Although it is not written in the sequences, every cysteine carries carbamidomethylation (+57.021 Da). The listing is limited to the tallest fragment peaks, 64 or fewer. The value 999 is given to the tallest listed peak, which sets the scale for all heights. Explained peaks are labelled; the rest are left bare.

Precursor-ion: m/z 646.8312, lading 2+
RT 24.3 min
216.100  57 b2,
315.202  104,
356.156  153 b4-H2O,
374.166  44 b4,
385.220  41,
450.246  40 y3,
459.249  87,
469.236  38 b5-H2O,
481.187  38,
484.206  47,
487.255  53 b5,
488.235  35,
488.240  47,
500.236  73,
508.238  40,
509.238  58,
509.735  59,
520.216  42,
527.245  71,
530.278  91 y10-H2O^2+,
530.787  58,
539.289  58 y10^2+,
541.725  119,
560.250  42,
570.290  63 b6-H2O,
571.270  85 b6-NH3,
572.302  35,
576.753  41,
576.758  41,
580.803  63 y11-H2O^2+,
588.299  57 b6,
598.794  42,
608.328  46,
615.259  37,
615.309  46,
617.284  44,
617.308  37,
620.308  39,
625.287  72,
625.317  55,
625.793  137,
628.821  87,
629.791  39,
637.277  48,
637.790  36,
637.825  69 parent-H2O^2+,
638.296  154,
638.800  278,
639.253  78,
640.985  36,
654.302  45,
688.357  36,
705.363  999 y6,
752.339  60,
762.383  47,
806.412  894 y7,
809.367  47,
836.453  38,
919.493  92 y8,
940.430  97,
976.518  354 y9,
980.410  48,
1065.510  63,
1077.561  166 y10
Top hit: NTTGITPSAFQR
Match confidence: 99%
Next best: none
Formula: C55H89N17O19; Monoisotopic mass: 1291.6521 Da; Matched intensity: 54%; Bonds covered: 6 of 11; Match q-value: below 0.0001; Neutral mass: 1291.648 Da; Residues the ladder does not order: N1-T2, P7-A9, F10-R12

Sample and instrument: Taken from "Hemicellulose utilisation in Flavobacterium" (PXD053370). The sample analysed here came from Flavobacterium sp. F52. Recorded for this sample: material: whole cells; medium: minimal A medium with glucose. Proteolysis: trypsin. Data were collected on Orbitrap Fusion.